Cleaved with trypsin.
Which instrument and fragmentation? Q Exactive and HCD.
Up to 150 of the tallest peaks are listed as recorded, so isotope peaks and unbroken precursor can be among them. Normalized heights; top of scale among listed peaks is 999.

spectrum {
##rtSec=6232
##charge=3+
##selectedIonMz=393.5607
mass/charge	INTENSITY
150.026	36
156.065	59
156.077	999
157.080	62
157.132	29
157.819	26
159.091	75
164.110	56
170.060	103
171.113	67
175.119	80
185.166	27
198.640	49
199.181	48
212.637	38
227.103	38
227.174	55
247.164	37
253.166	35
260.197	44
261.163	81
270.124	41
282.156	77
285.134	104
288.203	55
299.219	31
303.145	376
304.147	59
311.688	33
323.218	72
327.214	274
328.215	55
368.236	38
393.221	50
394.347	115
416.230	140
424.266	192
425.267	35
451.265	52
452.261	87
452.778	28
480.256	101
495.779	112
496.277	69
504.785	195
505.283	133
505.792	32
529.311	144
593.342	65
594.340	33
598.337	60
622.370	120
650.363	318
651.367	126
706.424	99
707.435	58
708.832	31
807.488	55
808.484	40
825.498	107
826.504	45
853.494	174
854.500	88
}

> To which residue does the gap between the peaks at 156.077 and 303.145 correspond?
That is a gap of 147.068, so it matches phenylalanine (F) (residue mass 147.068).

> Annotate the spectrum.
[(156.08, "y1 +H"), (303.15, "y2 +F"), (416.23, "y3 +L"), (529.31, "y4 +L"), (504.79, "y8 2+"), (171.11, "b2 +GI"), (327.21, "b3 +R"), (164.11, "b3 2+"), (424.27, "b4 +P"), (212.64, "b4 2+"), (261.16, "b5 2+ +P"), (650.36, "b6 +E"), (285.13, "y2-H2O"), (495.78, "y8-H2O 2+"), (299.22, "a3"), (622.37, "a6"), (199.18, "internal LL-CO"), (227.10, "internal PE"), (227.17, "internal LL"), (480.26, "internal RPPE"), (157.08, "y1 13C"), (304.15, "y2 13C"), (328.22, "b3 13C"), (425.27, "b4 13C"), (496.28, "y8-H2O 2+ 13C"), (505.28, "y8 2+ 13C"), (651.37, "b6 13C")]

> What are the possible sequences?
GIRPPELLFH
Match confidence: very high